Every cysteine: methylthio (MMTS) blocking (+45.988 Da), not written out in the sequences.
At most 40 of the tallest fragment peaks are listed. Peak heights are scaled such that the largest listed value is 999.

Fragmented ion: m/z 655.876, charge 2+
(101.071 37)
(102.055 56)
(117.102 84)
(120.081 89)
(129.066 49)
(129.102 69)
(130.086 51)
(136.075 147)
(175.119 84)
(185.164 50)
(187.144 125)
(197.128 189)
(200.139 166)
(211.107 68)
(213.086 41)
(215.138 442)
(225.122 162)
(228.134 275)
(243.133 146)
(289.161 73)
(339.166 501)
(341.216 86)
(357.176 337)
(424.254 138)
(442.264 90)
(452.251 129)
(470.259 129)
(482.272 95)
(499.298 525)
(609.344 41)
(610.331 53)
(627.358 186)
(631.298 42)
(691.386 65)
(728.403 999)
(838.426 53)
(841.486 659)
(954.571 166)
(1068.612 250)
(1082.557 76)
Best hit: EINLLTQPINR 99%
Elemental formula: C57H99N17O18; Monoisotopic mass: 1309.7354 Da; Matched intensity: 80%; Cleavages seen: 8 of 10; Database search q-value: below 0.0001; Source protein: Post-transcriptional regulator MKT1 (MKT1, P40850); Protein positions: 467-477; Species: Saccharomyces cerevisiae; Measured neutral mass: 1309.737 Da; Order not shown by the fragments: E1-I2, P8-I9
Peak identities: 101.071 = imm(Q) | 102.055 = a1 | 175.119 = y1 | 200.139 = int. IN-CO | 215.138 = a2 | 225.122 = b2-H2O | 228.134 = int. IN | 243.133 = b2 | 289.161 = y2 | 339.166 = b3-H2O | 341.216 = int. INL | 357.176 = b3 | 442.264 = a4 | 452.251 = b4-H2O | 470.259 = b4 | 482.272 = y4-NH3 | 499.298 = y4 | 610.331 = y5-NH3 | 627.358 = y5 | 728.403 = y6 | 841.486 = y7 | 954.571 = y8 | 1068.612 = y9

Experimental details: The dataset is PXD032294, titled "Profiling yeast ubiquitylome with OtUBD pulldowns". In terms of species, the sample is from Saccharomyces cerevisiae. Proteins were proteolysed with trypsin. Mass spectrometer used: Q Exactive.